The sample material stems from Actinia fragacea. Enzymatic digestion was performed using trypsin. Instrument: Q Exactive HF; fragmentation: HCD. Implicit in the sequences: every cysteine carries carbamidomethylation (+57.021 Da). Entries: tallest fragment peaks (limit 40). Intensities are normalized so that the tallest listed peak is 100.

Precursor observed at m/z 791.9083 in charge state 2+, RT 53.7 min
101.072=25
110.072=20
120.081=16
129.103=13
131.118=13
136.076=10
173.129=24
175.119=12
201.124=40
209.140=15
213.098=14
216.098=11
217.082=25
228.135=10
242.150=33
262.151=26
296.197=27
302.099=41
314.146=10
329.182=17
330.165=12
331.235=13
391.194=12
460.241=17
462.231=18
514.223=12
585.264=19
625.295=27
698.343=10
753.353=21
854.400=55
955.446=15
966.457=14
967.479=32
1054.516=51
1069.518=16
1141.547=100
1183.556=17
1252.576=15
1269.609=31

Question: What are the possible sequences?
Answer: LSLQSSLTQYAESR - 99%

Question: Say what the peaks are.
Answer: {"101.072": "immonium Q", "136.076": "immonium Y", "173.129": "a(2)", "175.119": "y(1)", "201.124": "b(2)", "216.098": "internal QS", "217.082": "internal ES", "242.150": "internal LQ", "262.151": "y(2)", "296.197": "b(3)-H2O", "329.182": "internal SLQ", "391.194": "y(3)", "462.231": "y(4)", "625.295": "y(5)", "753.353": "y(6)", "854.400": "y(7)", "967.479": "y(8)", "1054.516": "y(9)", "1141.547": "y(10)", "1252.576": "y(11)-NH3", "1269.609": "y(11)"}

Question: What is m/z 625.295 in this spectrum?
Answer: Peak m/z 625.295 -> y(5): the last 5 residues (YAESR), charge 1+.

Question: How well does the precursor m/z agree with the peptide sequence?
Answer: By calculation the m/z is 791.9072, which means an error of +1.4 ppm.

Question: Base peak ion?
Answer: m/z 1141.547: y(10), the last 10 residues (SSLTQYAESR), charge 1+.

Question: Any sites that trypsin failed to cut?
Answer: Count: 0.